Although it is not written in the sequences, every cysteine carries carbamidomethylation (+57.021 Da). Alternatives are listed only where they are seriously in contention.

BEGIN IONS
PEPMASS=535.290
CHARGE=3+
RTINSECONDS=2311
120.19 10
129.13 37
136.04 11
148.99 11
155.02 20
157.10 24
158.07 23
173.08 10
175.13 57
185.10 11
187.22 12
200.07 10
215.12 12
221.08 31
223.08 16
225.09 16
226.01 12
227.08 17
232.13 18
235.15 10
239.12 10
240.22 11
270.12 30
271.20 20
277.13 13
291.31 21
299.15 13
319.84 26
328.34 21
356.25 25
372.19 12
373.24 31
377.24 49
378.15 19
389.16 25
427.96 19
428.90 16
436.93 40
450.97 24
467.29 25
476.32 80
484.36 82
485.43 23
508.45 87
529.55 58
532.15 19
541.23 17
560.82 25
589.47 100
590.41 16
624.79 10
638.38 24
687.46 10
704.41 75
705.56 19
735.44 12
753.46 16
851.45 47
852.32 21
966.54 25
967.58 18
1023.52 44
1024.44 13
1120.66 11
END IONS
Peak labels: 175.13 y1, 389.16 y3, 476.32 y4, 589.47 y5, 704.41 y6, 851.45 y7, 966.54 y8, 1023.52 y9, 1120.66 y10, 560.82 y10^2, 624.79 y11^2, 356.25 b3, 484.36 b4, 291.31 b5^2, 638.38 b6, 319.84 b6^2, 753.46 b7, 377.24 b7^2, 450.97 b8^2, 508.45 b9^2, 157.10 y1-H2O, 270.12 y2-H2O, 467.29 b4-NH3, 735.44 b7-H2O, 129.13 a1, 529.55 precursor-H2O^3, 120.19 immonium F, 485.43 b4+i, 590.41 y5+i, 705.56 y6+i, 852.32 y7+i, 967.58 y8+i, 1024.44 y9+i
Likeliest peptide: RQAKPGDFDLSTLR - 99%
Modifications: none
Elemental formula: C69H114N22O22
Theoretical neutral mass: 1602.8478 Da
Cleavages seen: 10 of 13
Source protein: Putative ligase MSMEG_5435/MSMEI_5285 (MSMEG_5435, A0R3D6)
Protein positions: 266-279
Protein's organism: Mycolicibacterium smegmatis
Measured neutral mass: 1602.848 Da
Order not shown by the fragments: R1-A3, T12-L13

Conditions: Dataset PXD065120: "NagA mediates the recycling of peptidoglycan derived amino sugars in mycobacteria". Taxon: Mycolicibacterium smegmatis. Sample conditions: material: whole cells; medium: Middlebrook 7H9; time: mid-exponential phase (OD600 0.8); genotype: nagA deletion mutant. Proteolytic enzyme: trypsin. The experiment used Orbitrap Fusion as its mass spectrometer. Fragment tolerance: 0.5 m/z.